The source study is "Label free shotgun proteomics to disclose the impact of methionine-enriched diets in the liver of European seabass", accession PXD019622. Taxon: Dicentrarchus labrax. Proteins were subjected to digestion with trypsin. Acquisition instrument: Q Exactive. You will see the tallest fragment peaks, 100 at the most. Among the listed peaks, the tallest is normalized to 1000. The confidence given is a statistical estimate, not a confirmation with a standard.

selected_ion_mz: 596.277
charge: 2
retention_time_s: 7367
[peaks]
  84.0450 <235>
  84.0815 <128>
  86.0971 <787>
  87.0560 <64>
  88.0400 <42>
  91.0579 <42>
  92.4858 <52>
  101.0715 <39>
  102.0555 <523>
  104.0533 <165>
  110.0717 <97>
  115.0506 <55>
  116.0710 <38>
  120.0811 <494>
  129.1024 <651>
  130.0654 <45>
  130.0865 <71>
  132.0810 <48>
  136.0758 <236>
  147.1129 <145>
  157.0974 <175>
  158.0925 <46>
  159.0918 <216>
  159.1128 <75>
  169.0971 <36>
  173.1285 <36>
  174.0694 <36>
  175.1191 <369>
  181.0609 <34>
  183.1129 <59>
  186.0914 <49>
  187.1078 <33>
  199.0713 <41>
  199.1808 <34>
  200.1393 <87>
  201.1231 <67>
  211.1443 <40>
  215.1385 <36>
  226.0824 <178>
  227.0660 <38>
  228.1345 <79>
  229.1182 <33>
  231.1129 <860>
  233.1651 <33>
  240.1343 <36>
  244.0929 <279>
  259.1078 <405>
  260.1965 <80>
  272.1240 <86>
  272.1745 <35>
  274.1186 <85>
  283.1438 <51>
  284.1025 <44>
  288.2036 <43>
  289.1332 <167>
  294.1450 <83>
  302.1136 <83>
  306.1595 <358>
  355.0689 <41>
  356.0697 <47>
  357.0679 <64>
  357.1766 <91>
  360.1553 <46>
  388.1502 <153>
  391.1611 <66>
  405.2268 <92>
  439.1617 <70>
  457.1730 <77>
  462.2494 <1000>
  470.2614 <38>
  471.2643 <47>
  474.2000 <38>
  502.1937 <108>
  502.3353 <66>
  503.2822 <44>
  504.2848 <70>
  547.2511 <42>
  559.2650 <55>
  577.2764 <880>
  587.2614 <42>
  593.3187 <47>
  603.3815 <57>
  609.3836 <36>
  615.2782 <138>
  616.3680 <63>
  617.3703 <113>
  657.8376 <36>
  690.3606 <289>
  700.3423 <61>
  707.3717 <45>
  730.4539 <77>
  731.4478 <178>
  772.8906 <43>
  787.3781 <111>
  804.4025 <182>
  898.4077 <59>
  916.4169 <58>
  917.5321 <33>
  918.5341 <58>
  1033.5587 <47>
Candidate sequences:
  [-17.0265]-QFENLDGVMR - 0.99
Modified residues: cyclisation to pyroglutamate on the N-terminus; Molecular formula: C51H78N14O17S; Intensity explained: 71%; Backbone bonds with an ion: 8 of 9; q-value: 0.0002
Fragment ions:
a1: 84.0450
imm. L/I: 86.0971
imm. N: 87.0560
imm. D: 88.0400
imm. Q: 101.0715
imm. E: 102.0555
imm. M: 104.0533
imm. F: 120.0811
internal-GV-CO: 129.1024
internal-GV: 157.0974
y1-NH3: 158.0925
y1: 175.1191
internal-NL-CO: 200.1393
internal-LD-CO: 201.1231
internal-EN-H2O: 226.0824
internal-NL: 228.1345
internal-LD: 229.1182
a2: 231.1129
internal-EN: 244.0929
b2: 259.1078
internal-DGV: 272.1240
y2-NH3: 289.1332
y2: 306.1595
internal-ENL: 357.1766
a3: 360.1553
b3: 388.1502
internal-FEN: 391.1611
y3: 405.2268
y4: 462.2494
a4: 474.2000
b4: 502.1937
y5-H2O: 559.2650
y5: 577.2764
b5: 615.2782
y6: 690.3606
y7-NH3: 787.3781
y7: 804.4025
y8-NH3: 916.4169